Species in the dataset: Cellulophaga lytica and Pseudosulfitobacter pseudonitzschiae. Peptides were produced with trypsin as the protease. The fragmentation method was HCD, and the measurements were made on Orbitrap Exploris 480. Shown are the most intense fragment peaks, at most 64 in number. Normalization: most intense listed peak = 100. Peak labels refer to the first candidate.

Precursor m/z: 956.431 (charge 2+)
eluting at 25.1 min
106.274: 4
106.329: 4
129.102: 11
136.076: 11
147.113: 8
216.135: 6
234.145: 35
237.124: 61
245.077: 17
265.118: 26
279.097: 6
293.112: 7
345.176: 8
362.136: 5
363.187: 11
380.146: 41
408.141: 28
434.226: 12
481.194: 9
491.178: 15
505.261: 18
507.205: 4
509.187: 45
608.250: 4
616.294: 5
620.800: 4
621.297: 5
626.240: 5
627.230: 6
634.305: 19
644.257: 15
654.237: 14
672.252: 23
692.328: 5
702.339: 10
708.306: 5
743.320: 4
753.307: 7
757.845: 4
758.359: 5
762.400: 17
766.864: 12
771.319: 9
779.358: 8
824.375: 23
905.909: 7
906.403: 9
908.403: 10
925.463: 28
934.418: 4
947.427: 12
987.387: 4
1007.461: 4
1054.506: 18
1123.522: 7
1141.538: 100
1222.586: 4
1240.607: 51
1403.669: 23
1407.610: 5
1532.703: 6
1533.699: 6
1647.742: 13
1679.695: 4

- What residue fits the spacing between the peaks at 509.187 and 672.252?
  The peaks are 163.065 apart, matching tyrosine (Y) with residue mass 163.063.

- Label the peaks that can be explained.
  129.102 → y1-H2O
136.076 → Y immonium
147.113 → y1
216.135 → y2-H2O
234.145 → y2
237.124 → a2
245.077 → internal DE
265.118 → b2
279.097 → internal YD
293.112 → internal EY
345.176 → y3-H2O
362.136 → b3-H2O
363.187 → y3
380.146 → b3
408.141 → internal YDE
434.226 → y4
481.194 → a4
491.178 → b4-H2O
505.261 → y5
509.187 → b4
616.294 → y6-H2O
620.800 → y11++
621.297 → y11++ isotope
634.305 → y6
644.257 → a5
654.237 → b5-H2O
672.252 → b5
702.339 → y12++
743.320 → a6
753.307 → b6-H2O
762.400 → y7
766.864 → y13++
771.319 → b6
824.375 → y14++
905.909 → y15++
906.403 → y15++ isotope
925.463 → y8
947.427 → prec-H2O++
987.387 → b8
1054.506 → y9
1123.522 → y10-H2O
1141.538 → y10
1222.586 → y11-H2O
1240.607 → y11
1403.669 → y12
1532.703 → y13
1533.699 → y13 isotope
1647.742 → y14

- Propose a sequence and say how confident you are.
  TYDEYVSEYKEAAESK
Estimated probability: 0.99
Other possibilities: -

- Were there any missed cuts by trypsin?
  1 (after K10).

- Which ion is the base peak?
  The peak at m/z 1141.538 is assigned to y10, which represents the last 10 residues (SEYKEAAESK), charge 1+.

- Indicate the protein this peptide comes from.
  Lipoprotein (Celly_1069, F0REU3, Cellulophaga lytica), residues 82 to 97.